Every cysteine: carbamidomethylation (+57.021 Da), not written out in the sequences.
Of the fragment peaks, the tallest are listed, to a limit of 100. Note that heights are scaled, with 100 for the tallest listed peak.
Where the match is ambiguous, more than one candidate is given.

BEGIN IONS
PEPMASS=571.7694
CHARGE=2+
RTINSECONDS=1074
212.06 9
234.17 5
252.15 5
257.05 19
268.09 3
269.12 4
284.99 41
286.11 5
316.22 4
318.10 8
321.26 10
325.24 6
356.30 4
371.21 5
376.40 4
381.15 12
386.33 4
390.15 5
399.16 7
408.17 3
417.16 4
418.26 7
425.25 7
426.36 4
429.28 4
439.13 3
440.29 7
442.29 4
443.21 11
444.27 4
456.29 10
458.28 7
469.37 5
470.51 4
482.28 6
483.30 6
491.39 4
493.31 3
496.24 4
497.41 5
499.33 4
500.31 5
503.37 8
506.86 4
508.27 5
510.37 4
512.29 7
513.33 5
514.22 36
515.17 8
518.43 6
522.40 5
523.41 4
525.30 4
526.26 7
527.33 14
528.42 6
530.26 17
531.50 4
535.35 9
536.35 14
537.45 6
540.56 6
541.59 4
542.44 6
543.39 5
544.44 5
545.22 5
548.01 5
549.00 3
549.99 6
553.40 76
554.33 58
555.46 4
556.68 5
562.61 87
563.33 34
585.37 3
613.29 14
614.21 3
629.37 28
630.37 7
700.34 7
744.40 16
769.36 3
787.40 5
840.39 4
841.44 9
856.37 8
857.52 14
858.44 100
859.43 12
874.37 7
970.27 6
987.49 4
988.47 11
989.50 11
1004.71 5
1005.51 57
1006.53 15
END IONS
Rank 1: HFNDVSSSNK[Label:13C(6)15N(2)] (prob. 0.99)
Elemental formula: C41[13C]6H71N13[15N]2O18
Mass error: -0.1 ppm
From protein: Isochorismatase family protein (NWMN_2544, A0A0H3KAV1)
Explained peaks:
m/z 858.44: y8
m/z 562.61: parent-H2O^2
m/z 1005.51: y9
m/z 284.99: b2
m/z 514.22: b4
m/z 629.37: y6
m/z 530.26: y5
m/z 744.40: y7
m/z 1006.53: y9 M+1
m/z 613.29: b5
m/z 381.15: b3-H2O
m/z 859.43: y8 M+1
m/z 988.47: b9
m/z 443.21: y4
m/z 841.44: y8-NH3
m/z 503.37: y9^2
m/z 515.17: b4 M+1
m/z 856.37: b8-H2O
m/z 425.25: y4-H2O
m/z 630.37: y6 M+1
m/z 399.16: b3
m/z 700.34: b6
m/z 512.29: y5-H2O
m/z 874.37: b8
m/z 252.15: y2-NH3
m/z 371.21: a3
m/z 787.40: b7
m/z 269.12: y2
m/z 496.24: b4-H2O
m/z 444.27: y4 M+1
m/z 840.39: y8-H2O
m/z 987.49: y9-H2O
m/z 356.30: y3
m/z 614.21: b5 M+1
m/z 769.36: b7-H2O

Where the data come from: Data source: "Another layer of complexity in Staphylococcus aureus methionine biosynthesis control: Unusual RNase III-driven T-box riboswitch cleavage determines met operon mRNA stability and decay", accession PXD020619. This one is from Staphylococcus aureus subsp. aureus str. Newman. Proteolysis: trypsin. Note that fragmentation was by CID. The fragment scans are low resolution (about ±0.5 m/z).